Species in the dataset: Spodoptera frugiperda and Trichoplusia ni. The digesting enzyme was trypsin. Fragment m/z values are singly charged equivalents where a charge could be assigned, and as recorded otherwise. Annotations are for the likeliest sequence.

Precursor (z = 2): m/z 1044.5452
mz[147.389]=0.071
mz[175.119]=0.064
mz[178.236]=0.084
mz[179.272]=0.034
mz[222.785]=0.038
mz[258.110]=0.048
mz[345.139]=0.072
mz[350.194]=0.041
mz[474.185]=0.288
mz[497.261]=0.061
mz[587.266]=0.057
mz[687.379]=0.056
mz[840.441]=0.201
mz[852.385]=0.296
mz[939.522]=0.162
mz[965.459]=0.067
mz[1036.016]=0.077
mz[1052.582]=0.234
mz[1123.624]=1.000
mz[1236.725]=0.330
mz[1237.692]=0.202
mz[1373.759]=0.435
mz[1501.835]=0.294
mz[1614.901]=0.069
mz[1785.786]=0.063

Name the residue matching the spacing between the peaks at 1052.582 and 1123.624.
A difference of 71.042 is observed; it matches alanine (A), residue mass 71.037.

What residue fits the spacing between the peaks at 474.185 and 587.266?
Gap: 113.081 | Match: leucine or isoleucine (L/I) | Residue mass: 113.084

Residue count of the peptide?
Residues: 18.

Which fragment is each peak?
175.119 y1; 258.110 EQ internal; 345.139 b3; 474.185 b4; 497.261 y4; 587.266 b5; 687.379 y12(2+); 840.441 y7; 852.385 b7; 965.459 b8; 1036.016 precursor-NH3(2+); 1052.582 y9; 1123.624 y10; 1236.725 y11; 1373.759 y12; 1501.835 y13; 1614.901 y14

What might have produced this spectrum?
SEQEIQHIALVTLEGHQR (secure, 99%)

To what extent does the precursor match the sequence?
The error is -0.1 ppm relative to the theoretical m/z of 1044.5453.

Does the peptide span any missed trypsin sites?
Zero.

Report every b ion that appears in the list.
b3, b4, b5, b7 and b8.

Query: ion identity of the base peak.
m/z 1123.624 = y10; the last 10 residues (ALVTLEGHQR), charge 1+.